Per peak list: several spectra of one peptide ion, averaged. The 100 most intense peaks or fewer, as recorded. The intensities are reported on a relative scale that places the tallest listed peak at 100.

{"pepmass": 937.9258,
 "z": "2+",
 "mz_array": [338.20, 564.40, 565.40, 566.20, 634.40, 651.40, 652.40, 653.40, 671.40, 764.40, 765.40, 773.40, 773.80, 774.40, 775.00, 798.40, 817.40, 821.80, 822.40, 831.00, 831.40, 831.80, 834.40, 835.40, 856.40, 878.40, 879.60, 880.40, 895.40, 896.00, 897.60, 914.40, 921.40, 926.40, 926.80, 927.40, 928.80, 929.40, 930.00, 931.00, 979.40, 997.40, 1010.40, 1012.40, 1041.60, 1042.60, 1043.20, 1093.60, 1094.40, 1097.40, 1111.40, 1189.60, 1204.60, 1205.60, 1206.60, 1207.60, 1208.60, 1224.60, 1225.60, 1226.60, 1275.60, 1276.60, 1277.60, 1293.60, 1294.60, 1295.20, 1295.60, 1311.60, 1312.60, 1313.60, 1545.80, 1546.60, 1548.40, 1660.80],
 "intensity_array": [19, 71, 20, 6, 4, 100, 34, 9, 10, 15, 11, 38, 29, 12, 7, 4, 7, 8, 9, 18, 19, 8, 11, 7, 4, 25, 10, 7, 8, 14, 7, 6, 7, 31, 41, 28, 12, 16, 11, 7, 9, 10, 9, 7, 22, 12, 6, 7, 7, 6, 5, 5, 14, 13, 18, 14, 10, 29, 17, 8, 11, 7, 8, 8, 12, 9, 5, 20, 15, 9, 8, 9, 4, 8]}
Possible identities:
1) TLDPDEYYNLSPEYR 0.99
Modifications: none | Molecular formula: C84H119N19O30 | Theoretical neutral mass: 1873.8370 Da | Matched intensity: 59% | Cleavages seen: 9 of 14
Marked peaks: 338.20: y2, 564.40: y4, 651.40: y5, 764.40: y6, 878.40: y7, 1041.60: y8, 1204.60: y9, 1545.80: y12, 773.40: y12++, 1660.80: y13, 831.00: y13++, 671.40: b6, 834.40: b7, 997.40: b8, 1111.40: b9, 1224.60: b10, 1311.60: b11, 634.40: y5-NH3, 817.40: b7-NH3, 979.40: b8-H2O, 1093.60: b9-H2O, 1206.60: b10-H2O, 1293.60: b11-H2O, 1294.60: b11-NH3, 928.80: p-H2O++, 565.40: y4 M+1, 652.40: y5 M+1, 835.40: b7 M+1, 879.60: y7 M+1, 1042.60: y8 M+1, 1207.60: b10-H2O M+1, 1225.60: b10 M+1, 1312.60: b11 M+1

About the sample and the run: The sample was obtained from Danio rerio. Tandem mass spectra were obtained by CID. Expect fragment mass errors of up to 0.5 m/z.